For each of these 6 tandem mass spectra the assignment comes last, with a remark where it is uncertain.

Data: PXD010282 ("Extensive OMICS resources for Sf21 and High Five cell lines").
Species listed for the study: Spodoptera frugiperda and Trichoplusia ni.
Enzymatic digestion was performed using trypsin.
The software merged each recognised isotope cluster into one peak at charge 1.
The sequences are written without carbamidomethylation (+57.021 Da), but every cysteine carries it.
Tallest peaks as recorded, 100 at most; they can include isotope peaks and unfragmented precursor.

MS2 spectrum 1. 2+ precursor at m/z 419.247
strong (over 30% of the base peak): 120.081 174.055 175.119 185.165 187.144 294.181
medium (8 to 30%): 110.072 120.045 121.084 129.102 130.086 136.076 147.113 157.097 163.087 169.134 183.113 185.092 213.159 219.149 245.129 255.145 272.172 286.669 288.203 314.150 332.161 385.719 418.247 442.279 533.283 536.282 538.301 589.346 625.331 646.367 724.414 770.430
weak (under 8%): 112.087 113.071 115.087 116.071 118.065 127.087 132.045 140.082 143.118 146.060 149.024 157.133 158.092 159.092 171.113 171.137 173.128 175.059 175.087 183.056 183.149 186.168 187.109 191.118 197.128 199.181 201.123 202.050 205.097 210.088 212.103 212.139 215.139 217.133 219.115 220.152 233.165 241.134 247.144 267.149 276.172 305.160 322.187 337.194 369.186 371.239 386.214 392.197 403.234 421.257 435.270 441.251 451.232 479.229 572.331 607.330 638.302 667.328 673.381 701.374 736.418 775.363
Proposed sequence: IVSPFFK
P(correct): 90%
Also possible: none
Mods: none
Formula: C43H64N8O9
Organism: Spodoptera frugiperda
Peaks accounted for:
ion	m/z
imm F	120.081
a2	185.165
y2	294.181
y5	625.331
y1-H2O	129.102
y4	538.301
y1	147.113
int SPF	332.161
int SPF-H2O	314.150
b2	213.159
y1-NH3	130.086
imm F isotope	121.084
y6	724.414
y2-H2O	276.172
y3	441.251
int PFF	392.197
a2 isotope	186.168
int SPFF	479.229
b6-H2O	673.381
y5-H2O	607.330

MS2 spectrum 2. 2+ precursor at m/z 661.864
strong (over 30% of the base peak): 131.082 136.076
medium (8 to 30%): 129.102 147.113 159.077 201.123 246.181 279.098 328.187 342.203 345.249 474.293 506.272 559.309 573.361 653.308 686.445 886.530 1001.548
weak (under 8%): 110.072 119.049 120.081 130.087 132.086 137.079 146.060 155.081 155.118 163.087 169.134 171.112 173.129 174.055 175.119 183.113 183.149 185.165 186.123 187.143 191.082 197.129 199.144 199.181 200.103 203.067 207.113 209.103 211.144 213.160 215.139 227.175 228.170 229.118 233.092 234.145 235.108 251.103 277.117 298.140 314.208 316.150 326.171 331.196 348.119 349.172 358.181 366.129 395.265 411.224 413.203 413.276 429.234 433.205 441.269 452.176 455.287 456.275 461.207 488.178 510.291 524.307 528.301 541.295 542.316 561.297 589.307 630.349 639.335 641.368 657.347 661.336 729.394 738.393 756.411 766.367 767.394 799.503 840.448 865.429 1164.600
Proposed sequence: SAYDSLIVEVVK
P(correct): 95%
Also possible: none
Mods: none
Formula: C60H99N13O20
Peaks accounted for:
ion	m/z
imm Y	136.076
a2	131.082
b2	159.077
y6	686.445
y1	147.113
y5	573.361
y4	474.293
y1-H2O	129.102
y2	246.181
y3	345.249
int IVE	342.203
int VEV	328.187
y1-NH3	130.087
int DSLI	429.234
imm Y isotope	137.079
int YDS	366.129
int DSL	316.150
int IVEV	441.269
int DSL-H2O	298.140
int YDS-H2O	348.119
int SLI	314.208
int SLIV	413.276
a2 isotope	132.086
int LIVE	455.287
y2-H2O	228.170

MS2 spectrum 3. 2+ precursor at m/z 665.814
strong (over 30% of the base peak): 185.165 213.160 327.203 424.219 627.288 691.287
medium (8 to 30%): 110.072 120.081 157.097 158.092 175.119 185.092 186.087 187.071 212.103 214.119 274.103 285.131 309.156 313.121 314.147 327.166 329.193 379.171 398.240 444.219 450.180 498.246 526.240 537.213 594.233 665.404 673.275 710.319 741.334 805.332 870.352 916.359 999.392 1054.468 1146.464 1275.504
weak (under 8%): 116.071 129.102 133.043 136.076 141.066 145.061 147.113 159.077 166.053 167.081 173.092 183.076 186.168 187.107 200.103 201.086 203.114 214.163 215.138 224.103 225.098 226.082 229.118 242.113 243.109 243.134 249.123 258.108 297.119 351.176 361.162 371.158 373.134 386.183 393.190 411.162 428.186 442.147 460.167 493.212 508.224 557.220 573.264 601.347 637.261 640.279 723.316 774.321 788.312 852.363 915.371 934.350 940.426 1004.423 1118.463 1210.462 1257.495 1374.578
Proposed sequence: no confident match

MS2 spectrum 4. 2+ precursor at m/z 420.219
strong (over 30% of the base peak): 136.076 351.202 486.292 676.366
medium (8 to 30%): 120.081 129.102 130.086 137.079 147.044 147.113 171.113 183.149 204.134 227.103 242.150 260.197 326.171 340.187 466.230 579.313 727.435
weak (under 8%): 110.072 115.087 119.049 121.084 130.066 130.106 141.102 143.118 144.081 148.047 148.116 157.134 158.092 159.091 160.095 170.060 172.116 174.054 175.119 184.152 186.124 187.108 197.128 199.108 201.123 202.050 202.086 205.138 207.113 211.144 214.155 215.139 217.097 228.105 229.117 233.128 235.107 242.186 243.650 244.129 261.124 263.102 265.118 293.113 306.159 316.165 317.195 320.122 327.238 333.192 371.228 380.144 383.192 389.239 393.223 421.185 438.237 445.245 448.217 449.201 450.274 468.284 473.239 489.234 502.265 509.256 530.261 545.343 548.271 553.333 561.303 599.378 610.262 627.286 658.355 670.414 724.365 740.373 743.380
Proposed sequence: YPLDFGK
P(correct): 50%
Also possible: YPIDFGK (50%)
I/L variants: identical fragment masses.
Peaks accounted for (best match):
ion	m/z
imm Y	136.076
y6	676.366
y3	351.202
y5	579.313
y4	466.230
int PL-CO	183.149
y1-H2O	129.102
int PLD	326.171
y1	147.113
y2	204.134
imm F	120.081
y1-NH3	130.086
imm Y isotope	137.079
int PL	211.144
y3-H2O	333.192
a2	233.128
y2-H2O	186.124
int PLDF	473.239
b2	261.124
int LD	229.117
int PLDFG	530.261
int DF-CO	235.107
int PL-CO isotope	184.152
int DF	263.102
y2 isotope	205.138
int LD-CO	201.123
y6-H2O	658.355
y4-NH3	449.201
int DFG	320.122
imm F isotope	121.084
y5-H2O	561.303
y2-NH3	187.108
y4-H2O	448.217
y1-H2O isotope	130.106
b4	489.234
y1 isotope	148.116

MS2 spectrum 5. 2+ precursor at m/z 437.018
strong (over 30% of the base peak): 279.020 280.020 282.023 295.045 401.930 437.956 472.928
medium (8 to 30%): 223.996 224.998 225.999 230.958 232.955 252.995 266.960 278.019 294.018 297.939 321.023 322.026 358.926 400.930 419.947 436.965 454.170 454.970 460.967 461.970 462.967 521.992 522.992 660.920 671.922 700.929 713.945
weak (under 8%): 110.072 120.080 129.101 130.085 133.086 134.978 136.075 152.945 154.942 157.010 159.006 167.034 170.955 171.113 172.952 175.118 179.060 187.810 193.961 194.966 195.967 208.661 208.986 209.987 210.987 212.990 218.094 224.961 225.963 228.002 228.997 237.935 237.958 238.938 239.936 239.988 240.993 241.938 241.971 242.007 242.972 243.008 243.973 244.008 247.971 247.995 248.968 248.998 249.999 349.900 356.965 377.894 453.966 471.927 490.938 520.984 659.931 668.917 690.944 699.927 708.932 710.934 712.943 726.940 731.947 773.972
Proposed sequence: no peptide assigned

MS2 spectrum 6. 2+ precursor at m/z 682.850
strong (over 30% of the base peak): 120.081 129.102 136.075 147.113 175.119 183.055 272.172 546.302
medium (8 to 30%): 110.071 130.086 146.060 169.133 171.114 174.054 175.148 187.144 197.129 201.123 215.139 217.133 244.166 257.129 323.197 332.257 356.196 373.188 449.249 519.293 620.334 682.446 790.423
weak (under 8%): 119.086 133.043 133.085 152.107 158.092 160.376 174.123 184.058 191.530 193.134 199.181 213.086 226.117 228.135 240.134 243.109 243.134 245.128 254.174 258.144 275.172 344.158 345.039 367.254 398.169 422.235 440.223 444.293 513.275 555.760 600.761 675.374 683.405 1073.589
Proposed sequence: no peptide assigned